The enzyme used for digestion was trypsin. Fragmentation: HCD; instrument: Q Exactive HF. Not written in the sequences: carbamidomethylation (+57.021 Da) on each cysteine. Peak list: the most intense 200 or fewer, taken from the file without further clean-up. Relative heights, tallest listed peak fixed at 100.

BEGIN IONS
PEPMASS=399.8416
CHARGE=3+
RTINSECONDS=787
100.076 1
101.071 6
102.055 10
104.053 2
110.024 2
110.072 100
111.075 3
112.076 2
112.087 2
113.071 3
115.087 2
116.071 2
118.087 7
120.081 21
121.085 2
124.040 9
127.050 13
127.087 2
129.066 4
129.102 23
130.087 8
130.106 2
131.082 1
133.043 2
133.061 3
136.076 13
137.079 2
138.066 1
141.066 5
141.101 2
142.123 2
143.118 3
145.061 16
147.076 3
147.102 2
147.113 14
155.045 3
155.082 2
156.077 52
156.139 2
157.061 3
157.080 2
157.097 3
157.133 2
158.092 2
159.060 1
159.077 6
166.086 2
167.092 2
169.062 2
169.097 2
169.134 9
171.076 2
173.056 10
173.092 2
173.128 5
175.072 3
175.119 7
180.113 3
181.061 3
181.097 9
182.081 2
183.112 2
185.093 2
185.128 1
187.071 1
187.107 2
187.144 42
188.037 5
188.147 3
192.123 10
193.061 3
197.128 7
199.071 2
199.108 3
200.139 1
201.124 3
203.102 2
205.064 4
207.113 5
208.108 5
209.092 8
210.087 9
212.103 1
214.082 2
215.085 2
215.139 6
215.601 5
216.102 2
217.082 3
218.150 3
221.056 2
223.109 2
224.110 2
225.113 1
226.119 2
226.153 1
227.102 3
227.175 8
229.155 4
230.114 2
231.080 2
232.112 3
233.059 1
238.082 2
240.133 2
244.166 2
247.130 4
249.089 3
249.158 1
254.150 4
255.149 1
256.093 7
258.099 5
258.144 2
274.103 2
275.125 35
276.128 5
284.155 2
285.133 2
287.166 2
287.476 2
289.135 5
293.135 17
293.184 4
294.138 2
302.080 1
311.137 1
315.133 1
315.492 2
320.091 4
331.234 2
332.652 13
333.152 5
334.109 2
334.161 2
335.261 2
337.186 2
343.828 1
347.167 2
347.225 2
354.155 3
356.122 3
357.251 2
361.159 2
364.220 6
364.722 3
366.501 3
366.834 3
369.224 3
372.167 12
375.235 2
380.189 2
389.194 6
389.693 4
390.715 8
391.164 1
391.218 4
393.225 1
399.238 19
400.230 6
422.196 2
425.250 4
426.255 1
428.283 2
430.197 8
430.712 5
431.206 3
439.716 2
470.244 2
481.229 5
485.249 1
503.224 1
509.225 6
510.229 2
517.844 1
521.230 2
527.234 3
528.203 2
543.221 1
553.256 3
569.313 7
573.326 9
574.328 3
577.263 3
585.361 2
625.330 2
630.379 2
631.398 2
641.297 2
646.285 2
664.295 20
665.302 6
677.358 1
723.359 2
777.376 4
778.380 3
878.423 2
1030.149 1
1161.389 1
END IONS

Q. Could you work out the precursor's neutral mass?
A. Result 1196.503 Da; calc: (m/z − 1.00728) × 3.

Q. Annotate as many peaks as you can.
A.
156.08 y1
293.14 y2
430.20 y3
215.60 y3++
577.26 y4
289.14 y4++
664.30 y5
332.65 y5++
777.38 y6
389.19 y6++
878.42 y7
439.72 y7++
173.06 b2
320.09 b3
138.07 y1-H2O
275.13 y2-H2O
646.29 y5-H2O
380.19 y6-H2O++
430.71 y7-H2O++
155.05 b2-H2O
256.09 b3-CH4SO
302.08 b3-H2O
145.06 a2
354.16 int. SFH-H2O
372.17 int. SFH
422.20 int. FHH
485.25 int. ISFH
509.23 int. SFHH
104.05 M immonium
110.07 H immonium
120.08 F immonium
111.08 H immonium M+1
121.09 F immonium M+1
157.08 y1 M+1
216.10 y3++ M+1
276.13 y2-H2O M+1
294.14 y2 M+1
333.15 y5++ M+1
389.69 y6++ M+1
510.23 int. SFHH M+1
665.30 y5 M+1
778.38 y6 M+1

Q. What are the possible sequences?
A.
1. DGM[+15.9949]TISFHHH - 99%

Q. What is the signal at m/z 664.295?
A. Peak m/z 664.295 -> y5: the last 5 residues (SFHHH), charge 1+.

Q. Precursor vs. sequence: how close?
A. With a calculated m/z of 399.8417, the error comes to -0.3 ppm.

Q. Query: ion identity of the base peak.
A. The peak at m/z 110.072 is the ion H immonium, which here means the immonium ion of histidine.

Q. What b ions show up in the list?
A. b2 and b3.